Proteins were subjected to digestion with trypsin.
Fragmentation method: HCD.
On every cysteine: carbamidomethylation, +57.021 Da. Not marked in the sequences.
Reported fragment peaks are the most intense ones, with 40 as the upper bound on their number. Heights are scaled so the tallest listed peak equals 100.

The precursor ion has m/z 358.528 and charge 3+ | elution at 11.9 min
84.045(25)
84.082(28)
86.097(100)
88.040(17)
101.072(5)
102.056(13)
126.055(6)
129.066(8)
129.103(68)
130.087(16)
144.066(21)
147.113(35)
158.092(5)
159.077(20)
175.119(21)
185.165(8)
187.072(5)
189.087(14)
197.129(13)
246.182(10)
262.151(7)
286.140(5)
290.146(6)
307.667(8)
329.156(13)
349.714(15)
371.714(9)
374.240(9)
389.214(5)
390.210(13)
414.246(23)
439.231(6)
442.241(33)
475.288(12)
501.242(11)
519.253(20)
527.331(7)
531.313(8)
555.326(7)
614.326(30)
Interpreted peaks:
Imm-E-H2O: 84.045
Imm-L/I: 86.097
Imm-D: 88.040
Imm-Q: 101.072
Imm-E: 102.056
y1-NH3: 158.092
y1: 175.119
y2: 262.151
DGL internal: 286.140
y5-H2O++: 307.667
b3: 329.156
y3: 390.210
a4: 414.246
b4: 442.241
y4-H2O: 501.242
y4: 519.253
a5: 527.331
b5: 555.326
y5-H2O: 614.326
Top candidate: RDGLIEQSR, 0.99
Formula: C43H76N16O16
Calculated mass: 1072.5625 Da
Intensity explained: 53%
Cleavages seen: 6 of 8
Neutral mass: 1072.562 Da